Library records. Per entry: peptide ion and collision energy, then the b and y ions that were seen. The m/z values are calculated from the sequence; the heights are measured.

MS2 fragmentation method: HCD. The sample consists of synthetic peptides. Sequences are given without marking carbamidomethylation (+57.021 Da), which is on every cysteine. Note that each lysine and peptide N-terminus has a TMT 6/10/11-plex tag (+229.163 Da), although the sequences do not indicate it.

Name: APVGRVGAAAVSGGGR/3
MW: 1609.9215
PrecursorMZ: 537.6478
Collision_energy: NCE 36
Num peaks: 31
175.1190 20 y1
232.1404 1 y2
266.6455 1 y6^2+
289.1619 2 y3
301.2073 48 b1
346.1833 9 y4
355.7292 35 b5^2+
405.2634 2 b6^2+
433.2154 32 y5
433.7741 3 b7^2+
469.2927 4 b8^2+
497.3285 20 b3
504.8112 10 b9^2+
529.2967 2 y12^2+
532.2838 24 y6
540.3298 30 b10^2+
554.3500 8 b4
557.8074 4 y13^2+
589.8640 24 b11^2+
603.3209 27 y7
607.3416 2 y14^2+
633.3800 16 b12^2+
655.8680 100 y15^2+
661.8907 17 b13^2+
674.3580 25 y8
690.4015 21 b14^2+
718.9122 30 b15^2+
745.3951 9 y9
802.4166 34 y10
901.4850 26 y11
1079.6523 3 b10

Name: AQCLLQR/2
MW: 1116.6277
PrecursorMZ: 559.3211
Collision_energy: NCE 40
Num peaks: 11
175.1190 100 y1
301.2073 20 b1
303.1775 11 y2
416.2616 9 y3
429.2659 38 b2
529.3456 10 y4
589.2966 92 b3
689.3763 13 y5
702.3806 70 b4
815.4647 32 b5
817.4349 20 y6

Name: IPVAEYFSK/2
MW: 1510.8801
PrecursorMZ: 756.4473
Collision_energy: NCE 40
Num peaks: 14
343.2543 100 b1
376.2757 19 y1
440.3070 5 b2
463.3078 31 y2
539.3754 6 b3
585.3239 2 y8^2+
610.3762 24 y3
739.4551 7 b5
773.4395 20 y4
902.4821 10 y5
973.5192 14 y6
1049.5869 1 b7
1072.5876 3 y7
1169.6404 35 y8

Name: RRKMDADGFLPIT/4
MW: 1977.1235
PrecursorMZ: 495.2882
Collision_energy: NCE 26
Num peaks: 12
120.0655 23 y1
330.2024 2 y3
382.5708 3 b5^3+
444.5921 6 b7^3+
512.6221 33 b9^3+
550.3168 100 b10^3+
573.3525 3 b5^2+
582.6677 20 b11^3+
620.3624 6 b12^3+
666.3845 3 b7^2+
768.4295 14 b9^2+
824.9715 24 b10^2+